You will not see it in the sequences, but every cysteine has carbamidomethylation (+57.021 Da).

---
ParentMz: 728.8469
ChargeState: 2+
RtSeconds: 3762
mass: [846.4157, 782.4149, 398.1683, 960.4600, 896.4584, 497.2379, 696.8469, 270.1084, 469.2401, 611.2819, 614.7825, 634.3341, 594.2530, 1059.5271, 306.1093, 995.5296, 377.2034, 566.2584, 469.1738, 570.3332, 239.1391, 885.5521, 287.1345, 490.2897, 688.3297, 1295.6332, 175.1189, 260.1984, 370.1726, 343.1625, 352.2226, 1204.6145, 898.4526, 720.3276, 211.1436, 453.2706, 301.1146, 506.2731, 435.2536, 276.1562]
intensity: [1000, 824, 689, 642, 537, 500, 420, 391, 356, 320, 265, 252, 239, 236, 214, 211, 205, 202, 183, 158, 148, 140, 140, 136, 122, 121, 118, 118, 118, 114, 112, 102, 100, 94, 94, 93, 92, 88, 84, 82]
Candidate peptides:
1. PGDQVNPDQAIM[Oxidation]R - secure
Molecular formula: C59H97N19O22S | Precursor error: +1.1 ppm | Intensity explained: 75% | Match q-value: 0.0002 | Precursor neutral mass: 1455.679 Da | Order not shown by the fragments: P1-D3, P7-D8, A10-M12
Peak annotations: y7 (846.4157), y7-64 (782.4149), b4 (398.1683), y8 (960.4600), y8-64 (896.4584), b5 (497.2379), parent-64^2+ (696.8469), b3 (270.1084), a5 (469.2401), b6 (611.2819), y5 (634.3341), b6-17 (594.2530), y9 (1059.5271), y9-64 (995.5296), y5-64 (570.3332), y12-64 (1295.6332), y1 (175.1189), a4 (370.1726), int. DQV (343.1625), parent-17^2+ (720.3276), int. GDQ (301.1146), y4 (506.2731)

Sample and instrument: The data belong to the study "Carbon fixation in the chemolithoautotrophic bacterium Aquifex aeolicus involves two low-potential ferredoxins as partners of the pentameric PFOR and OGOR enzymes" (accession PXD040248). Species of origin: Aquifex aeolicus. Recorded for this sample: strain: VF5; material: cells; medium: SME mineral medium with thiosulfate under H2/CO2; time: late exponential phase; extract: total protein extract (5% SDS), S-Trap digestion. The peptides come from proteins digested with trypsin. Which instrument and fragmentation? Q Exactive and HCD.